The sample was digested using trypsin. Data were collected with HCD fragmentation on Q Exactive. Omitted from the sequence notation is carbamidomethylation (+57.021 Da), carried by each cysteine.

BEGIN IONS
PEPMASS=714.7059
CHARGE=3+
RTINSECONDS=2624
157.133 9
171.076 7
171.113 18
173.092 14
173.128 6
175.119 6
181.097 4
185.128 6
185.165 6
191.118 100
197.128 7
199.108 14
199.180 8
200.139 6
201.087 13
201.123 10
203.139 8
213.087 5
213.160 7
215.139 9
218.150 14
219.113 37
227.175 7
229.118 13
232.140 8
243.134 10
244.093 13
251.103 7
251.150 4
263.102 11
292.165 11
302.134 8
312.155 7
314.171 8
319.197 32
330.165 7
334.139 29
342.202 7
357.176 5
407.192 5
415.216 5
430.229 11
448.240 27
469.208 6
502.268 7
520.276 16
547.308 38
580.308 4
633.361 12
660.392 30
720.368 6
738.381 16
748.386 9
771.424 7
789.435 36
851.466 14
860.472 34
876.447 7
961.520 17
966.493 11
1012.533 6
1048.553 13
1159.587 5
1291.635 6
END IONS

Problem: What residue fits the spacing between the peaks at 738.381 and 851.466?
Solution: Subtraction gives 113.085, which matches the residue mass of leucine or isoleucine (L/I) (113.084).

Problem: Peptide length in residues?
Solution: Residues: 19.

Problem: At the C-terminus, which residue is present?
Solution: That is lysine (K).

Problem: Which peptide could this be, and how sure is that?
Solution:
* AFDYKLIDQSTAEIVETAK (confidence 0.99)

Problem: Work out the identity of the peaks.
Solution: 218.150 y2+ | 319.197 y3+ | 448.240 y4+ | 547.308 y5+ | 660.392 y6+ | 789.435 y7+ | 860.472 y8+ | 961.520 y9+ | 1048.553 y10+ | 1291.635 y12+ | 219.113 b2+ | 334.139 b3+ | 738.381 b6+ | 851.466 b7+ | 966.493 b8+ | 200.139 y2-H2O+ | 201.123 y2-NH3+ | 430.229 y4-H2O+ | 771.424 y7-H2O+ | 1159.587 y11-NH3+ | 720.368 b6-H2O+ | 191.118 a2+ | 173.092 TA internal | 185.165 IV-CO internal | 199.180 LI-CO internal | 201.087 AE internal | 213.160 IV internal | 215.139 EI-CO internal | 227.175 LI internal | 229.118 ID internal | 243.134 EI internal | 244.093 DQ internal | 263.102 FD internal | 292.165 YK internal | 302.134 TAE internal | 312.155 VET-H2O internal | 314.171 AEI internal | 330.165 VET internal | 342.202 LID internal | 357.176 IDQ internal | 407.192 DYK internal | 415.216 TAEI internal | 520.276 DYKL internal

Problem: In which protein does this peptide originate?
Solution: Small ribosomal subunit protein uS10 (rpsJ, B6EPS4), residues 12 to 30.